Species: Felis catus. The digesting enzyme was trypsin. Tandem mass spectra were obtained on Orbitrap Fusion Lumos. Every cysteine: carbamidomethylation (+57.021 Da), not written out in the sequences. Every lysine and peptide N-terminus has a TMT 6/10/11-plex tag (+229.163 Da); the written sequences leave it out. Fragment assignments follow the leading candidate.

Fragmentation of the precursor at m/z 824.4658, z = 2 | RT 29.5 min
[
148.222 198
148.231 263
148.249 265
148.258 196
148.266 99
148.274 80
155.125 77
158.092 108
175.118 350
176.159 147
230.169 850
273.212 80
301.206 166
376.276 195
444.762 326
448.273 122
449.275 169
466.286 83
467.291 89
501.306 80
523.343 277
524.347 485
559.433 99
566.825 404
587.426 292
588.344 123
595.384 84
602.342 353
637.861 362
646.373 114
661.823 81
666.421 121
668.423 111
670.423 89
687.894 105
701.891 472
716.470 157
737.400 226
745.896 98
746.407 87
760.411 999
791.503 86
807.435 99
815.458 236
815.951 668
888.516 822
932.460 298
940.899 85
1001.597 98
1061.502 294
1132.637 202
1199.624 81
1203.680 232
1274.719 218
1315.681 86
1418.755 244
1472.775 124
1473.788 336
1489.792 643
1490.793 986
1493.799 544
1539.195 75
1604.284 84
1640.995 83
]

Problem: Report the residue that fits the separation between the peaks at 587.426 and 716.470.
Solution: Observed difference: 129.044. Matching residue: glutamate (E). Residue mass: 129.043.

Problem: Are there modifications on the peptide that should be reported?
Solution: Nope.

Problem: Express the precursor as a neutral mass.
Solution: 1646.917 Da, found by subtracting 1.00728 from the m/z and multiplying the difference by 2.

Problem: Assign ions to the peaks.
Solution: 175.118 [y1]; 760.411 [y7]; 932.460 [y9]; 1061.502 [y10]; 587.426 [b1]; 716.470 [b2]; 888.516 [b4]; 1001.597 [b5]; 501.306 [b5²⁺]; 1132.637 [b6]; 566.825 [b6²⁺]; 1203.680 [b7]; 602.342 [b7²⁺]; 1274.719 [b8]; 637.861 [b8²⁺]; 701.891 [b9²⁺]; 158.092 [y1-NH3]; 559.433 [a1]; 815.458 [parent-H2O²⁺]; 815.951 [parent-NH3²⁺]; 230.169 [whole tag]

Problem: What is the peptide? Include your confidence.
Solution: KEGDLMAAQAR
Posterior probability: 99%

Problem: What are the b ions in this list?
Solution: b1, b2, b4, b5, b6, b7, b8 and b9.

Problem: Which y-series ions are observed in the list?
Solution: y1, y7, y9 and y10.

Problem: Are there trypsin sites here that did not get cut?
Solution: Number missed: 1, directly after K1.